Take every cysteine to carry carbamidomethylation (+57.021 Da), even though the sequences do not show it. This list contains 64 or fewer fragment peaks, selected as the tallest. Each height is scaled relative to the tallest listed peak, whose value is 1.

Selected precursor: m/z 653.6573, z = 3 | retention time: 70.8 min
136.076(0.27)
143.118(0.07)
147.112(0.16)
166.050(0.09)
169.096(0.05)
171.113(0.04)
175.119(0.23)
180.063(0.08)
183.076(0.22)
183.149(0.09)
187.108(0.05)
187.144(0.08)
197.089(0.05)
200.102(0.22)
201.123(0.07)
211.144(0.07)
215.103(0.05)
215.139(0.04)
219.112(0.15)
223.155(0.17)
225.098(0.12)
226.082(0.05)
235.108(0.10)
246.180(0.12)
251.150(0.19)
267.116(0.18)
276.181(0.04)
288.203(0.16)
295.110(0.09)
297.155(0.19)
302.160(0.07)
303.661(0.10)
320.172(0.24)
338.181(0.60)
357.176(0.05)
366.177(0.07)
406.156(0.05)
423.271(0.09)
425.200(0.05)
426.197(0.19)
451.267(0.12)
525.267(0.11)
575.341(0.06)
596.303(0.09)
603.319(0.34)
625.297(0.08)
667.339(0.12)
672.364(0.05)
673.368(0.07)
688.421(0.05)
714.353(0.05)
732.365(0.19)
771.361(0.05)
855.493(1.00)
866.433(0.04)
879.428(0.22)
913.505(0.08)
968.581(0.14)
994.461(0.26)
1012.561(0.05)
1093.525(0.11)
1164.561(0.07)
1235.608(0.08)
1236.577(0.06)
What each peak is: 175.12: y1, 183.08: b2-NH3, 200.10: b2, 288.20: y2, 297.16: b3, 302.16: y5^2, 357.18: QEV internal, 426.20: PAQE internal, 525.27: PAQEV internal, 596.30: PAQEVA internal, 603.32: y5, 625.30: b6, 714.35: y6-H2O, 732.37: y6, 866.43: b9, 879.43: y7, 994.46: y8, 1093.53: y9, 1164.56: y10, 1235.61: y11
First choice: AQPAQEVAAVDFESNNIR [confident]
Mass error: +0.4 ppm
Share of listed intensity explained: 35%
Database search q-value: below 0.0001
Measured neutral mass: 1957.950 Da

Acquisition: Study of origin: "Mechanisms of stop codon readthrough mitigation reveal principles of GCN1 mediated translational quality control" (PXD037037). Organisms in this study: Caenorhabditis elegans and Homo sapiens. Proteolysis: trypsin. Acquisition details: instrument Q Exactive HF, fragmentation HCD.